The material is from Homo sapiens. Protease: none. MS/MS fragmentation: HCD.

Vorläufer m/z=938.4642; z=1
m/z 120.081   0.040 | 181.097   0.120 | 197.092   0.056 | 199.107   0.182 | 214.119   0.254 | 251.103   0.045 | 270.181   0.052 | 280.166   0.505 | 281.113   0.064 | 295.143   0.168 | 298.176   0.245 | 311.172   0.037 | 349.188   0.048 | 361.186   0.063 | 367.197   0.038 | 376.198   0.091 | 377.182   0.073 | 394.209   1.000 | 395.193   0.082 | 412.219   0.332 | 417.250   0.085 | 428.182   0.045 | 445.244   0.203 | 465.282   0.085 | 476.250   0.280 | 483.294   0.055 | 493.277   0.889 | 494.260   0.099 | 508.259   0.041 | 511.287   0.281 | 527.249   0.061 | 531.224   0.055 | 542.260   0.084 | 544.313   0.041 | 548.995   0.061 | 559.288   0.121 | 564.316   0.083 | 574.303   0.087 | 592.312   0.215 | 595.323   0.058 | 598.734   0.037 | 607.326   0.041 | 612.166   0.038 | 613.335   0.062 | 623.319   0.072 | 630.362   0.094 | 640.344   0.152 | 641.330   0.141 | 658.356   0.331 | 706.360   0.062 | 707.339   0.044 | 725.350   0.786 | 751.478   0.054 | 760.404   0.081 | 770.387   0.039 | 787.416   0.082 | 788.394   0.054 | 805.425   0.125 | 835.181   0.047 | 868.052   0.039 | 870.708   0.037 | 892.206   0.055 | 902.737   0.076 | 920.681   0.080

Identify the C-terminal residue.
The residue is aspartate (D).

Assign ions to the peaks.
[(120.08, "immonium F"), (181.10, "PT-H2O internal"), (199.11, "PT internal"), (214.12, "b_2"), (280.17, "PTV-H2O internal"), (281.11, "y_2"), (295.14, "FF internal"), (298.18, "PTV internal"), (311.17, "b_3"), (394.21, "b_4-H2O"), (395.19, "b_4-NH3"), (412.22, "b_4"), (428.18, "y_3"), (445.24, "PTVF internal"), (483.29, "a_5"), (493.28, "b_5-H2O"), (494.26, "b_5-NH3"), (511.29, "b_5"), (527.25, "y_4"), (592.31, "PTVFF internal"), (630.36, "a_6"), (640.34, "b_6-H2O"), (641.33, "b_6-NH3"), (658.36, "b_6"), (707.34, "y_6-H2O"), (725.35, "y_6"), (787.42, "b_7-H2O"), (788.39, "b_7-NH3"), (805.43, "b_7")]

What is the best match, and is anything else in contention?
VNPTVFFD
Estimated confidence: 0.99

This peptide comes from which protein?
Peptidyl-prolyl cis-trans isomerase A (PPIA, P62937), residues 2 to 9.